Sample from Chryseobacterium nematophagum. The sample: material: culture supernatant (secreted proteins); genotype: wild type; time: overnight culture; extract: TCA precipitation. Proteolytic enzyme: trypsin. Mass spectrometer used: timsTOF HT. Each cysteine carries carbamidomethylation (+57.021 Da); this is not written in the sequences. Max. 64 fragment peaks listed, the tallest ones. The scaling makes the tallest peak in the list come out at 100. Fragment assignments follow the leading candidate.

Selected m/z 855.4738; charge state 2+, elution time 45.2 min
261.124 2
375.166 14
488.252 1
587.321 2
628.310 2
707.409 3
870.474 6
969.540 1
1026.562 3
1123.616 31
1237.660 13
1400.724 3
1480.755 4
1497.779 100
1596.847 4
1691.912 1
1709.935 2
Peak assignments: 261.124 -> int(PY), 375.166 -> int(PYN), 587.321 -> b5+, 628.310 -> int(PYNPGV), 707.409 -> y6+, 870.474 -> y7+, 969.540 -> y8+, 1026.562 -> y9+, 1123.616 -> y10+, 1237.660 -> y11+, 1400.724 -> y12+, 1480.755 -> y13-NH3+, 1497.779 -> y13+, 1596.847 -> y14+, 1709.935 -> precursor+
Candidates, best first:
1. IVPYNPGVYYQGIVK (prob. 0.99)
Modifications: none
Chemical formula: C83H124N18O21
Precursor mass error: +8.3 ppm
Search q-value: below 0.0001
From protein: T9SS C-terminal target domain-containing protein (D1632_11810, A0A3M7L6U2)
Residues whose order the peaks leave open: Y10-K15